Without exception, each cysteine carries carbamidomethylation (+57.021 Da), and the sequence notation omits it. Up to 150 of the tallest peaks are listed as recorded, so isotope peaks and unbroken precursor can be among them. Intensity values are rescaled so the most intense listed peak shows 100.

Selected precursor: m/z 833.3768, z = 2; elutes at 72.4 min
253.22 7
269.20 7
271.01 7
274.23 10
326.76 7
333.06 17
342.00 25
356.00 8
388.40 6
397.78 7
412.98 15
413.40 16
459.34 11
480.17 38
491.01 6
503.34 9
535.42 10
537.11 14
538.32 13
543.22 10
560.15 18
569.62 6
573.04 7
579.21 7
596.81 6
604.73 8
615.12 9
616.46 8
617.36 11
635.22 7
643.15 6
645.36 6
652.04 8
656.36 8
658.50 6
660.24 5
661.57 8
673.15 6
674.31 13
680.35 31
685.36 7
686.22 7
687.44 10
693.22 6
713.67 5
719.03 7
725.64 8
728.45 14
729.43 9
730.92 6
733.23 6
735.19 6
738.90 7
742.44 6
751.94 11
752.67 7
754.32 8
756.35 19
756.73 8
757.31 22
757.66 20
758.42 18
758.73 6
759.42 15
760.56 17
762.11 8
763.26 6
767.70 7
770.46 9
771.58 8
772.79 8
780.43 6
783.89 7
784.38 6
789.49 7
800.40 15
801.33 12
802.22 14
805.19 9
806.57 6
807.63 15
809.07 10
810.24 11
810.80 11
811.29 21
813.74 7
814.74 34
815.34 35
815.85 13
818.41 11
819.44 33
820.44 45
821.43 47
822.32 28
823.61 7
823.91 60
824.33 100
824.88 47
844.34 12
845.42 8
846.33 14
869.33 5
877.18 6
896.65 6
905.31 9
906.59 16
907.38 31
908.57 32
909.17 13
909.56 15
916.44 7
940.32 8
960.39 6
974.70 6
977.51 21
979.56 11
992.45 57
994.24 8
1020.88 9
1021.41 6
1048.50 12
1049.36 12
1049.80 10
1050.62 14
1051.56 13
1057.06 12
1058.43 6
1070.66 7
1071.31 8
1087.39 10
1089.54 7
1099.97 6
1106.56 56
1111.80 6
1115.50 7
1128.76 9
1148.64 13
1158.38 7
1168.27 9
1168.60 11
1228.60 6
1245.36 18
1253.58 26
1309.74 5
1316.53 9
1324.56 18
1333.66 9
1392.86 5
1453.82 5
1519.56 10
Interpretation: (fo)-NQAAM(ox)NPTNTVFDAK (confidence 0.85)
Formula: C69H108N20O26S
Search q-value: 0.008
Measured neutral mass: 1664.739 Da
Labelled peaks:
333.06 y3+
480.17 y4+
579.21 y5+
680.35 y6+
397.78 y7++
992.45 y9+
1106.56 y10+
1253.58 y11+
1324.56 y12+
271.01 b2+
342.00 b3+
412.98 b4+
560.15 b5+
674.31 b6+
1087.39 b10+
1333.66 b12+
1519.56 b14+
1089.54 y10-NH3+
543.22 b5-NH3+
754.32 b7-NH3+
1316.53 b12-NH3+
844.34 a8+
824.33 parent-H2O++

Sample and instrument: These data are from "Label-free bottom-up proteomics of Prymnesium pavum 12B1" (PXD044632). organism=Prymnesium parvum. Bottom-up label-free proteomics of the haptophyte alga Prymnesium parvum strain 12B1, aimed at finding tryptic peptides that confirm expression of the putative giant PKZILLA polyketide synthase proteins. One cell pellet was digested and injected three times as technical replicates. Sample conditions: strain: 12B1; material: lyophilized cell pellet; extract: tryptic peptides (urea/SDS lysate). Cleavage enzyme: trypsin. The mass spectrometer used was Orbitrap Fusion, with CID as the fragmentation method. Low-resolution MS/MS; allow 0.5 m/z on fragment masses.